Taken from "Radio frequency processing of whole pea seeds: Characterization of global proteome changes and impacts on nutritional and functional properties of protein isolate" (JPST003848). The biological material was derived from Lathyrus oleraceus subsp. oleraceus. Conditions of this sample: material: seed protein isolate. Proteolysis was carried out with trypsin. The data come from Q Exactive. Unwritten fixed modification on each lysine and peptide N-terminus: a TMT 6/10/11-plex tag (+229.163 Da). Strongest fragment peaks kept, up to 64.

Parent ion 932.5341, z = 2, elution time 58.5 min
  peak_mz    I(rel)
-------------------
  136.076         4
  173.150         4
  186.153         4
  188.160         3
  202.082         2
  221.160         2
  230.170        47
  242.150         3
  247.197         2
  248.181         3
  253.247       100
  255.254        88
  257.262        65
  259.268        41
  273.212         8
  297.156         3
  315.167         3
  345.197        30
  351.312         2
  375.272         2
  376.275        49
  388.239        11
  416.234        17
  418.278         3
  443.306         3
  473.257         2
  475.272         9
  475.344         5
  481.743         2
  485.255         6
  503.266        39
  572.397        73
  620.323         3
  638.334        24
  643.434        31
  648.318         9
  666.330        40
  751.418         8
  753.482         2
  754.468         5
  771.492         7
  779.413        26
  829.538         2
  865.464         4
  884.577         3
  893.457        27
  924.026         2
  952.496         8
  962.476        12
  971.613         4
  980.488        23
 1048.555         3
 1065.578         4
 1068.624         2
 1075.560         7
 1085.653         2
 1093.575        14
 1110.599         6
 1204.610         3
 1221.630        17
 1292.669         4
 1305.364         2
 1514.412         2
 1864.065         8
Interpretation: DASYLNSLQAPVK
Chance of being right: 0.99
Monoisotopic mass: 1863.0508 Da | Mass error: +1.5 ppm | Share of listed intensity explained: 63% | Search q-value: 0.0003 | Protein: dihydropyrimidinase (KIW84_020585, A0A9D4Y6S0) | Protein positions: 524-536 | Precursor neutral mass: 1863.054 Da
Peak assignments: 136.076 = Imm-Y; 202.082 = int NS; 230.170 = tag ion; 242.150 = int LQ; 297.156 = int QAP; 315.167 = int LNS; 345.197 = b1; 376.275 = y1; 388.239 = a2; 416.234 = b2; 475.272 = a3; 475.344 = y2; 485.255 = b3-H2O; 503.266 = b3; 572.397 = y3; 638.334 = a4; 643.434 = y4; 648.318 = b4-H2O; 666.330 = b4; 751.418 = a5; 754.468 = y5-NH3; 771.492 = y5; 779.413 = b5; 865.464 = a6; 884.577 = y6; 893.457 = b6; 924.026 = p-NH3^2+; 952.496 = a7; 962.476 = b7-H2O; 971.613 = y7; 980.488 = b7; 1065.578 = a8; 1068.624 = y8-NH3; 1075.560 = b8-H2O; 1085.653 = y8; 1093.575 = b8; 1204.610 = b9-NH3; 1221.630 = b9; 1292.669 = b10; 1864.065 = p